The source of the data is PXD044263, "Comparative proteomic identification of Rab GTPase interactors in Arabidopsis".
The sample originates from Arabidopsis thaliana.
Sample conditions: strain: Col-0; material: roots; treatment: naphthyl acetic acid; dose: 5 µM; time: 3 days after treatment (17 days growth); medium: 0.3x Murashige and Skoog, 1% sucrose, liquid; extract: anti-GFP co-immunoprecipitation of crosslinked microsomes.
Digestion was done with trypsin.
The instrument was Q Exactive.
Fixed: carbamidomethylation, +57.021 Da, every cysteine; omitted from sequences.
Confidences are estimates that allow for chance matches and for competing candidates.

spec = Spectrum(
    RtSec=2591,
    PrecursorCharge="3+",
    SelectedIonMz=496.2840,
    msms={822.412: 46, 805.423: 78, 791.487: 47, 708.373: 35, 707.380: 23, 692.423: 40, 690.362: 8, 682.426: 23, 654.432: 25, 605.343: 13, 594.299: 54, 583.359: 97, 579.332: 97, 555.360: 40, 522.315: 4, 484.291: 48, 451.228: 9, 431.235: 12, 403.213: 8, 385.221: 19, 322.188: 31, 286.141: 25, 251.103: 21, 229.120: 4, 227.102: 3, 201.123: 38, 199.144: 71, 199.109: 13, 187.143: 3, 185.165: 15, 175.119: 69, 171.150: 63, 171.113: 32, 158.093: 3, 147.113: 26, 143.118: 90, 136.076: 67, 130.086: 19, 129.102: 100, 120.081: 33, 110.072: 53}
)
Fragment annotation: y1 +R at 175.119 | y2 +F at 322.188 | y3 +E at 451.228 | y4 +K at 579.332 | y5 +E at 708.373 | y6 +P at 805.423 | y6++ at 403.213 | b3 +LRD at 385.221 | b4 +V at 484.291 | b5 +V at 583.359 | b6 +V at 682.426 | y1-NH3 at 158.093 | y5-H2O at 690.362 | a5 at 555.360 | a6 at 654.432 | immonium F at 120.081
Call: LRDVVVPEKEFR
Confidence: secure
Could also be: none in contention
Modified residues: none; Monoisotopic mass: 1485.8304 Da; Precursor error: -0.1 ppm; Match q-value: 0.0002; Order taken from the database: L1-D3